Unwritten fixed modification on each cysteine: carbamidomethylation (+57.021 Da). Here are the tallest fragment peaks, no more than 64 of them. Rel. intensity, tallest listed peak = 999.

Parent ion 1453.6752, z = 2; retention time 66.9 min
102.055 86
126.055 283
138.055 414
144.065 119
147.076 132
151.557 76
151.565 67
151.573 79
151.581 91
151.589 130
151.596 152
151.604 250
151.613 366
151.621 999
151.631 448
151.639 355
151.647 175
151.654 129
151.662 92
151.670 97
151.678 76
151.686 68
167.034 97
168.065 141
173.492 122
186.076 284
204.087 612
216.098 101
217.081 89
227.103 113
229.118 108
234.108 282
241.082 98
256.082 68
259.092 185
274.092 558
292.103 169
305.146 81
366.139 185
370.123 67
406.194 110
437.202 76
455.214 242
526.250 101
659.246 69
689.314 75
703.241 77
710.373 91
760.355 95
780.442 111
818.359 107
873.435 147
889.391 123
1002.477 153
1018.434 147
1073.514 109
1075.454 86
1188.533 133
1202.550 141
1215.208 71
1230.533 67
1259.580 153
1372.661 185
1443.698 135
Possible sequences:
- AIPELDAYEAEGLALDDEDVEELTASQ - 90%
Modified residues: none | Calculated mass: 2905.3240 Da | Precursor error: +4.1 ppm | Cleavages seen: 12 of 26 | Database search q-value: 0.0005 | Protein's organism: Homo sapiens | Peptide ends: one end was not made by the enzyme
Interpreted peaks: E immonium 102.055; y1 147.076; y2-H2O 216.098; y2-NH3 217.081; y2 234.108; y3 305.146; y4 406.194; b7 710.373; b8 873.435; b9 1002.477; b10 1073.514; b11 1202.550; b12 1259.580; b13 1372.661; b14 1443.698

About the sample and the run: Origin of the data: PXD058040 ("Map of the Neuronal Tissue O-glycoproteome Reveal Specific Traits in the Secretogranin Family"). The origin of the sample is Homo sapiens. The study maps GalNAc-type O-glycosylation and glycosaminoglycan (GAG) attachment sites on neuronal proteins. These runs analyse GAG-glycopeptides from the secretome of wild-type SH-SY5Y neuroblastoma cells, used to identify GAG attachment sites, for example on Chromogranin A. Recorded for this sample: strain: SH-SY5Y; material: conditioned culture medium (secretome); genotype: wild type; medium: serum-free RPMI. Proteolytic enzyme: trypsin. Instrument = Orbitrap Fusion; fragmentation = HCD.